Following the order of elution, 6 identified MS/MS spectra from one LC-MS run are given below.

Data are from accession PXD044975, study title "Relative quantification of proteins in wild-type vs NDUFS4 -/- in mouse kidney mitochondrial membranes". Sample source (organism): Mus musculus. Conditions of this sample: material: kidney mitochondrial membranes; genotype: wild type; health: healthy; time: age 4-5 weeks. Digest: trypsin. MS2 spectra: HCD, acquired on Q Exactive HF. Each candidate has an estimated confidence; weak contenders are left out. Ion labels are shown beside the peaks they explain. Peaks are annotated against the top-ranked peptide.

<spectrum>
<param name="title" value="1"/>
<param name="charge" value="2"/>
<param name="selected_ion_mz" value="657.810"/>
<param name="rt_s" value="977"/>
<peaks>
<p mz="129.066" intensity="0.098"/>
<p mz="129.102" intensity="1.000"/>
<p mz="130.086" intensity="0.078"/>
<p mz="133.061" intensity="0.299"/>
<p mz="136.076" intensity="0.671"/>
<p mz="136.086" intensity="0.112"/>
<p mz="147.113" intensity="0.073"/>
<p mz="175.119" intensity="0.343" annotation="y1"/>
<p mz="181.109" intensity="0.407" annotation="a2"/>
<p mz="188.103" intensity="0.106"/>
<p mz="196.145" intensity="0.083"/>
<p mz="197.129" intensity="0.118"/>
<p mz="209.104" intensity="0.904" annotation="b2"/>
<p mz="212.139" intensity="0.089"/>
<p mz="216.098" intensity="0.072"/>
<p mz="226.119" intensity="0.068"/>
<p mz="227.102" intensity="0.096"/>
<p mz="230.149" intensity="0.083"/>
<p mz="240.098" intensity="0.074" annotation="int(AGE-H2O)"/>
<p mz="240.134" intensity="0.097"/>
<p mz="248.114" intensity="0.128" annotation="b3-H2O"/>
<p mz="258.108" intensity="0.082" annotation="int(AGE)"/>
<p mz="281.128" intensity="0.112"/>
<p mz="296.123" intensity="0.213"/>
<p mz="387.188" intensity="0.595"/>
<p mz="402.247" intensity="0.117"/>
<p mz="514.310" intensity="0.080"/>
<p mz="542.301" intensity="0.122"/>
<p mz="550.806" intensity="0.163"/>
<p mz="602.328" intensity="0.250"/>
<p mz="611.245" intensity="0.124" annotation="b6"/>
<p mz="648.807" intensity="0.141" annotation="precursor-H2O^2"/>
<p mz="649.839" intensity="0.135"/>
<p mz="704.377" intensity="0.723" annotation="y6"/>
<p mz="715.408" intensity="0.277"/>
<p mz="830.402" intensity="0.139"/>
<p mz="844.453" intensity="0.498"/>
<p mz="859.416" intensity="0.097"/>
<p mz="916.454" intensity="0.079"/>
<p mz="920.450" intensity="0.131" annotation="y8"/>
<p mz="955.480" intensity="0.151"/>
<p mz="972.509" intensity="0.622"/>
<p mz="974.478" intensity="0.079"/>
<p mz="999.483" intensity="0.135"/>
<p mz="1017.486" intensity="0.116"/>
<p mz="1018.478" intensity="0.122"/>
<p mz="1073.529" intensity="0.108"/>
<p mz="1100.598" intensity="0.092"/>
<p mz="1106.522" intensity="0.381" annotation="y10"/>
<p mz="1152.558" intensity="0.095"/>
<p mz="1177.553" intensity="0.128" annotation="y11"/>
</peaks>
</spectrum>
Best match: HAGETDPVTTMR - fairly high, 85%
Explained intensity: 32%; Cleavage: one end was not made by the enzyme

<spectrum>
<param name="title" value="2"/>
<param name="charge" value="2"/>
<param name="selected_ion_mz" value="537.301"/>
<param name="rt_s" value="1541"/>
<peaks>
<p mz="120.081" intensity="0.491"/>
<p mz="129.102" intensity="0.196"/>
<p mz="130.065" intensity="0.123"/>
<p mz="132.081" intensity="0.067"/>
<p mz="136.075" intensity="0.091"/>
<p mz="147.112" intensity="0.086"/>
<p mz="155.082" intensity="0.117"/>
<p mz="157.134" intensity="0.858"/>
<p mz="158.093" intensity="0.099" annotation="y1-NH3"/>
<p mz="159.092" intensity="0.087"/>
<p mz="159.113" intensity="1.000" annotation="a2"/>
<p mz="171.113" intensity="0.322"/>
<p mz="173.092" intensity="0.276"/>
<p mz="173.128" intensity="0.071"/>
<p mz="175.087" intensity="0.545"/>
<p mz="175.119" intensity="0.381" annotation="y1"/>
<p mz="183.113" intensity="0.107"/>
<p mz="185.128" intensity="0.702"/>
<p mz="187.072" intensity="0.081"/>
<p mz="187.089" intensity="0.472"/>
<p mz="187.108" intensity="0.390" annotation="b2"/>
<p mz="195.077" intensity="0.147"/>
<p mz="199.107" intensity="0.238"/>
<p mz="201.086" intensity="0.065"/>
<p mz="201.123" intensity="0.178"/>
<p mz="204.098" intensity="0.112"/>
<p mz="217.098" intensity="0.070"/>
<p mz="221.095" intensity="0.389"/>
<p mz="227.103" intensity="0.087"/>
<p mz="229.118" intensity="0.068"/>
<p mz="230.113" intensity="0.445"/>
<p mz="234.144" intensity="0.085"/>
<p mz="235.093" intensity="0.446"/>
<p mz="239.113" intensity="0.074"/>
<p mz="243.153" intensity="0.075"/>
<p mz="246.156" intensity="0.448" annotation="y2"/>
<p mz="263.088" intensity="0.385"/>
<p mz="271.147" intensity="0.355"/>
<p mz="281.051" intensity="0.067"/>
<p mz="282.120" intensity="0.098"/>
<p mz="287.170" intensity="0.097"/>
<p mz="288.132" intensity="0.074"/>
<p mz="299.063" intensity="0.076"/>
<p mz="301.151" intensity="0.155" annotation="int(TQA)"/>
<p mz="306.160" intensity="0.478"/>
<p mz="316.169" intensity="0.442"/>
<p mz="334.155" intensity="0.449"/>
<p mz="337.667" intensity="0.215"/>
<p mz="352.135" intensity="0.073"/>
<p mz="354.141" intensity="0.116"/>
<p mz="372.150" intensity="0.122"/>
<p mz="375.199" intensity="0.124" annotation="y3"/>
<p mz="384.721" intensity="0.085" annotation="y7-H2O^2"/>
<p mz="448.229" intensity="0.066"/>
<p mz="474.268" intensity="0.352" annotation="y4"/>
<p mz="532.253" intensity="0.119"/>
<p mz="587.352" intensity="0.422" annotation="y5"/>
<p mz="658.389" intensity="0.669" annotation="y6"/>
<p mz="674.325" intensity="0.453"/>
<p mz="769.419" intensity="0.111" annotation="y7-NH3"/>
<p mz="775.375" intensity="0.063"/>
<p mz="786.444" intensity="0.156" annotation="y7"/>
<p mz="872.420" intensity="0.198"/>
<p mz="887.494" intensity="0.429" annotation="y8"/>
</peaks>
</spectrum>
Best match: SVTQAIVEAR - high, 99%
Explained intensity: 30%; Taxon: Mus musculus; Cleavage: one end was not made by the enzyme

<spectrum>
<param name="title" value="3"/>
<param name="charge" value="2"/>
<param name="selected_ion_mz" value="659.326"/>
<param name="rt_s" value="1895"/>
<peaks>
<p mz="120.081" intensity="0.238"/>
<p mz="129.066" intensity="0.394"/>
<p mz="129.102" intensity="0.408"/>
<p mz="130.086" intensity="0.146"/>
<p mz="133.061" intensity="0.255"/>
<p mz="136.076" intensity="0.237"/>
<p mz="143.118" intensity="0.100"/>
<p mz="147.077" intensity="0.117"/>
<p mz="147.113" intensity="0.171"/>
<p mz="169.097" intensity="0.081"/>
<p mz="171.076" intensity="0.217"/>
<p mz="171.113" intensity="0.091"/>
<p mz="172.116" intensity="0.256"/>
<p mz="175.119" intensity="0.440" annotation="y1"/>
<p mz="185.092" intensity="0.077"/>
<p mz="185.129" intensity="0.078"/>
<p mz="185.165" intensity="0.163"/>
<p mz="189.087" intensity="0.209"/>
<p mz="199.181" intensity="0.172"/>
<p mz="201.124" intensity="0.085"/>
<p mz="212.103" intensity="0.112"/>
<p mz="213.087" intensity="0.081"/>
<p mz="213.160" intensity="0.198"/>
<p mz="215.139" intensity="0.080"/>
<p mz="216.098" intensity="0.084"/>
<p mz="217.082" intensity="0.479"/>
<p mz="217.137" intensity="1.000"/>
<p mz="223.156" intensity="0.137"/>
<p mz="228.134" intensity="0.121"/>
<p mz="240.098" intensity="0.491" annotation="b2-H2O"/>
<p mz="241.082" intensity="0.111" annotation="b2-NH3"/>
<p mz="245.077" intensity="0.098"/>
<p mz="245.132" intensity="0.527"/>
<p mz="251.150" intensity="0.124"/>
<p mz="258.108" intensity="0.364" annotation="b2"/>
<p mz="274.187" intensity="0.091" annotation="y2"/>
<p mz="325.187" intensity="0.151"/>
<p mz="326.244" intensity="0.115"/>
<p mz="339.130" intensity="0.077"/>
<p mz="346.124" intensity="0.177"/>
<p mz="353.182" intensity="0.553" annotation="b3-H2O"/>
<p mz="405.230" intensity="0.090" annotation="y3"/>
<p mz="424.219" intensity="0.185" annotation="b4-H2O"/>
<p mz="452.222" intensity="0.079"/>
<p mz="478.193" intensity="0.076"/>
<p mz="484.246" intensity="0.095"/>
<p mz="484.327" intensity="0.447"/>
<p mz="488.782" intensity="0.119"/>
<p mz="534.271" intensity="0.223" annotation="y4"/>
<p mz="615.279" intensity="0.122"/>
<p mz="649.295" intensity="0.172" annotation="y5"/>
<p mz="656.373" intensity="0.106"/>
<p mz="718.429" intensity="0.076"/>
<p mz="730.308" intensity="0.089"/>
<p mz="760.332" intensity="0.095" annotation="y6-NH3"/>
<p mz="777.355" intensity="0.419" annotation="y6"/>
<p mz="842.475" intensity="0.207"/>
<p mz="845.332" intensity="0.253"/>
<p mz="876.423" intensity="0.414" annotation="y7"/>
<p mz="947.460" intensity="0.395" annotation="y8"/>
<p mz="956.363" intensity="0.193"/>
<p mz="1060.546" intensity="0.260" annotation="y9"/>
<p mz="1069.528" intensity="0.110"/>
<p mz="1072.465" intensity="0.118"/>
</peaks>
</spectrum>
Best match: EQLAVQDEMVR - high, 99%
Explained intensity: 32%; Taxon: Mus musculus; Cleavage: one end was not made by the enzyme

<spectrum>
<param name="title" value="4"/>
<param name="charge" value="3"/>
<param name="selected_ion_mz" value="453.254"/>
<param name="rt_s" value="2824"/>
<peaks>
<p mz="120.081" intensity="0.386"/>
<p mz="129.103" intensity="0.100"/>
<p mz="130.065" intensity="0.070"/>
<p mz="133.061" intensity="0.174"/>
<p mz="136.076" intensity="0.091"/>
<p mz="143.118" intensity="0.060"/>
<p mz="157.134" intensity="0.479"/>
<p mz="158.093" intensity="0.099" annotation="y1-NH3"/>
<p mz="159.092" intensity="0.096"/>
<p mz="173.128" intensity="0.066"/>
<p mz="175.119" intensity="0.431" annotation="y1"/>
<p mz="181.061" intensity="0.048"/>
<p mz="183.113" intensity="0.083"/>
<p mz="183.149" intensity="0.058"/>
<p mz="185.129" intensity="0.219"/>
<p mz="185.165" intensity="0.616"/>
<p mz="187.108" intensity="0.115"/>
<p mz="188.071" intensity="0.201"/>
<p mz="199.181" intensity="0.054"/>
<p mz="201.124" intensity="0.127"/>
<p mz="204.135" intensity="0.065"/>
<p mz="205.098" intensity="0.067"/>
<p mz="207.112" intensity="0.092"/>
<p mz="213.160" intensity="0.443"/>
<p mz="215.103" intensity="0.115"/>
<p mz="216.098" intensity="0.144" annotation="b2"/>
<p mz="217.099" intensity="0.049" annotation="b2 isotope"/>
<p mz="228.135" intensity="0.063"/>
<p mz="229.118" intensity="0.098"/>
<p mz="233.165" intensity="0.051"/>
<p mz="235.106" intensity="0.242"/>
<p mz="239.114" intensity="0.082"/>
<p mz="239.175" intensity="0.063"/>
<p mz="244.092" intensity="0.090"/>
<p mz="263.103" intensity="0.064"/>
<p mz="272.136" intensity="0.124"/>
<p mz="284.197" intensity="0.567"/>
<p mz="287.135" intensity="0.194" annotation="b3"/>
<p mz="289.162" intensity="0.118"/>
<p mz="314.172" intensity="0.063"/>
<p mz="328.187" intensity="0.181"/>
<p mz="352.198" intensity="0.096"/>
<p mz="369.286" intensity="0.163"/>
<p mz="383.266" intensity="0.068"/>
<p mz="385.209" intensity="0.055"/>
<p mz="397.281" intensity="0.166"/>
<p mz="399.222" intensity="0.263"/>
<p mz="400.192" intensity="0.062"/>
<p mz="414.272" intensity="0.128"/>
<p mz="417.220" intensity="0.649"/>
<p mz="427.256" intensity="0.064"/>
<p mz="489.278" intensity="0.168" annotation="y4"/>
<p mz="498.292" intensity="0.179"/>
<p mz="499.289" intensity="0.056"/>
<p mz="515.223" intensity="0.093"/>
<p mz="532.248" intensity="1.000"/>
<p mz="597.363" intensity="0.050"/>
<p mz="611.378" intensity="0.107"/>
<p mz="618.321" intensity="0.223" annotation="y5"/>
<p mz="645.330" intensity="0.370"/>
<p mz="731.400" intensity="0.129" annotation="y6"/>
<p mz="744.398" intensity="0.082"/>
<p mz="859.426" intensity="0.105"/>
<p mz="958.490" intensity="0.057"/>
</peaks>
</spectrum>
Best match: SQALQVLENSLR - fairly high, 90%
Explained intensity: 13%; Taxon: Mus musculus; Cleavage: one end was not made by the enzyme

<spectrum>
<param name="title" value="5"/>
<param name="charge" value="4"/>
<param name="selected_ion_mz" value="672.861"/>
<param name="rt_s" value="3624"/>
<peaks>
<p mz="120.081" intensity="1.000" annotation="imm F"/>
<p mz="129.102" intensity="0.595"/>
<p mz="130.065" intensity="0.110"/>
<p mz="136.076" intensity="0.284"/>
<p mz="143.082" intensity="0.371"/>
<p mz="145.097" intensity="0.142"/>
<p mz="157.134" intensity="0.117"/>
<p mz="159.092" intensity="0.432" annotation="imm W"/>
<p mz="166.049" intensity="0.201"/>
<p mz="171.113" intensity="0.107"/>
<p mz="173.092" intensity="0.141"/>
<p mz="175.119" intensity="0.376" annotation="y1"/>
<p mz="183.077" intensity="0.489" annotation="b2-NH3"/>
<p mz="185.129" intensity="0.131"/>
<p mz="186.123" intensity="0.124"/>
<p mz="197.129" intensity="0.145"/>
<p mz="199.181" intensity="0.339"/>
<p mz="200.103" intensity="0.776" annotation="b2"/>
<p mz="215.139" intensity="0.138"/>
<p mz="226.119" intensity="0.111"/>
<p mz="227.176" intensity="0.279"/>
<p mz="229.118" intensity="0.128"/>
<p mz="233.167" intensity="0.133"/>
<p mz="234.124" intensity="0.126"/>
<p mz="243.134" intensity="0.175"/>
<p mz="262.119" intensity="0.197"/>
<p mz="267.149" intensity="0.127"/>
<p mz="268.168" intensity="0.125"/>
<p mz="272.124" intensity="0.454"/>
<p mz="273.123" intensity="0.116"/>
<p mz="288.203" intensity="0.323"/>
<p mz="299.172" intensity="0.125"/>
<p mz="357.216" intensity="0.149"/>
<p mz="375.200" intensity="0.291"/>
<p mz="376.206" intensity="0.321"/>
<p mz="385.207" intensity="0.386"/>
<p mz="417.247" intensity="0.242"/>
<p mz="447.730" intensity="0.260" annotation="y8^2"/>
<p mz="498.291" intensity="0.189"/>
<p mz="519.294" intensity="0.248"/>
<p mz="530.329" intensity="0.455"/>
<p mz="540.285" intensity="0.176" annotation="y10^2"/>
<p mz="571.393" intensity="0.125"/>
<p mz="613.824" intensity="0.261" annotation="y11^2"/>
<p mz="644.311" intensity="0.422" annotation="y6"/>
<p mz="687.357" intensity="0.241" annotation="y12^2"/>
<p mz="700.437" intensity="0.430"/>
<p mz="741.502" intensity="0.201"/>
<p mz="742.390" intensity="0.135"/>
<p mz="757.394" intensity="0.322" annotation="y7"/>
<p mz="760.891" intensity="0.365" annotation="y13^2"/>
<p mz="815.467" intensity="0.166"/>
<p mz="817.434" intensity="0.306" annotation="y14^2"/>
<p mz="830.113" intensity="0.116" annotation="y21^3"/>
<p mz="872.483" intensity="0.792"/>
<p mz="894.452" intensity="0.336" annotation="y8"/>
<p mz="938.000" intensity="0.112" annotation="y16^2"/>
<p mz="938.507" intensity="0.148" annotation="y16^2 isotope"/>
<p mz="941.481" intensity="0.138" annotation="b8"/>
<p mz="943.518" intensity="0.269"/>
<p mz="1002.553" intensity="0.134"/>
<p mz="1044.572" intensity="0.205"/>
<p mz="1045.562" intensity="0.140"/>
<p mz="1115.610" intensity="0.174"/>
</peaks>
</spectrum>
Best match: AQIDAWKQILFFFGKHLGSTHSR picked at isotope +1 - high, 99%
Explained intensity: 38%; Taxon: Mus musculus

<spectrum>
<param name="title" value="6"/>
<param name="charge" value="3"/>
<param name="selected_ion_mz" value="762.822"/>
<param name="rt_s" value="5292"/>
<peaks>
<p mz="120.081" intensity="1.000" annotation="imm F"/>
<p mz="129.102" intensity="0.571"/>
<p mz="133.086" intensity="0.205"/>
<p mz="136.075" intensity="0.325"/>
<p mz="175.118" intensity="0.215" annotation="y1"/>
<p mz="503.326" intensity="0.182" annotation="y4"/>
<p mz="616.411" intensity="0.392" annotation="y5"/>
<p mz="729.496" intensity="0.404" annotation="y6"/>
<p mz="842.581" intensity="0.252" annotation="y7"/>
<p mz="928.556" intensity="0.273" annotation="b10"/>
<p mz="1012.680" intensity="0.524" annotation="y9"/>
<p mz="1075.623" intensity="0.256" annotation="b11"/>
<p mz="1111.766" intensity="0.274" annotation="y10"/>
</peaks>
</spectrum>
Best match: KGGLIFAGLAFVVGLLIILSKR picked at isotope +1 - fairly high, 90%
Explained intensity: 77%; Taxon: Mus musculus